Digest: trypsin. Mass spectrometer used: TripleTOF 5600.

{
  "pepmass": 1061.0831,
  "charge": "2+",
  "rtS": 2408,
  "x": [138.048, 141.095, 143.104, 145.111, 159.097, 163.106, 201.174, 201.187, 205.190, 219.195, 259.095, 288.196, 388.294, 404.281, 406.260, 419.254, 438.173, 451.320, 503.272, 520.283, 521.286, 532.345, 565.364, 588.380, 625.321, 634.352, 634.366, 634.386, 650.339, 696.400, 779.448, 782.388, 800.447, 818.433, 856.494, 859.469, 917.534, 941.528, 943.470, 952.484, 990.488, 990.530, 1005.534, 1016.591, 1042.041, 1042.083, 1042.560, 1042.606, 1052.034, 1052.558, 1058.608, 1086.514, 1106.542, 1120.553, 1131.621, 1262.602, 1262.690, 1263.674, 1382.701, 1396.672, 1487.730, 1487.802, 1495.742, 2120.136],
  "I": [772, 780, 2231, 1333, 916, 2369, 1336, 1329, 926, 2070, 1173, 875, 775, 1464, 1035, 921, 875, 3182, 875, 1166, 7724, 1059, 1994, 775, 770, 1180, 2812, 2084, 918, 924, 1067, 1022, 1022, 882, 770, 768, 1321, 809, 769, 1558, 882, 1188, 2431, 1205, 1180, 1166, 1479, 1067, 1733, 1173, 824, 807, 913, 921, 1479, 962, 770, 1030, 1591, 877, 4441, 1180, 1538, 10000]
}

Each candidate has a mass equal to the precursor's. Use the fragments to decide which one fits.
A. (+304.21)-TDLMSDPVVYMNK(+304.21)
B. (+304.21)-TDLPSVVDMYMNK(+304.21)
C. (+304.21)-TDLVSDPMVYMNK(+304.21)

B

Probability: 99%
Marked peaks: 406.26 (b1); 451.32 (y1); 503.27 (b2-H2O); 521.29 (b2); 565.36 (y2); 634.37 (b3); 696.40 (y3); 800.45 (b5-H2O); 859.47 (y4); 917.53 (b6); 990.49 (y5); 1016.59 (b7); 1052.56 (prec-NH3++); 1131.62 (b8); 1487.73 (y10)